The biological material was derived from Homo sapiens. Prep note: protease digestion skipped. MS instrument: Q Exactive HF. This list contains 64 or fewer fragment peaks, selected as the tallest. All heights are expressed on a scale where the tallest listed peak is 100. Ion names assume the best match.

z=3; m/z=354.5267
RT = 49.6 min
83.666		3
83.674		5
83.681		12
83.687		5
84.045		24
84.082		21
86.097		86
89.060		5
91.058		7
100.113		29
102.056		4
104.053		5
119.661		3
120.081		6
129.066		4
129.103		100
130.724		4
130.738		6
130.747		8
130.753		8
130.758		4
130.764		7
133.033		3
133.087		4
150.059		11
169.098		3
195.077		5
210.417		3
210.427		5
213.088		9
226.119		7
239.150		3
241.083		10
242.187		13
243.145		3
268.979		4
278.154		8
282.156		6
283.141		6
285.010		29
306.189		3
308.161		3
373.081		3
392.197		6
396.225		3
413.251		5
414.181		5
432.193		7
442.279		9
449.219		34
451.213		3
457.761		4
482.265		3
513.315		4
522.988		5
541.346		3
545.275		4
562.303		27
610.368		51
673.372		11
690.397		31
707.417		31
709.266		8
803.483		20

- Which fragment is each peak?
  150.059,y1 +M
278.154,y2 +K
392.197,y3 +N
449.219,y4 +G
562.303,y5 +I
690.397,y6 +K
803.483,y7 +L
432.193,y4-NH3
545.275,y5-NH3
673.372,y6-NH3
457.761,y8-H2O++
241.083,b2-H2O
482.265,b4-H2O
102.056,a1
413.251,int(KIGN)
84.045,imm(E-H2O)
84.082,imm(K-NH3)
86.097,imm(L/I)
104.053,imm(M)

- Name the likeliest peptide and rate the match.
  1. EELKIGNKM, firm

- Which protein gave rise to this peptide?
  Septin-6 (SEPTIN6, Q14141), residues 242 to 250.

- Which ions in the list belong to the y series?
  y1, y2, y3, y4, y5, y6 and y7.

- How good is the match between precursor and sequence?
  -0.4 ppm, based on a calculated m/z of 354.5268.

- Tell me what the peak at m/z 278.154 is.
  The ion observed at m/z 278.154 is y2. It represents the last 2 residues (KM), charge 1+.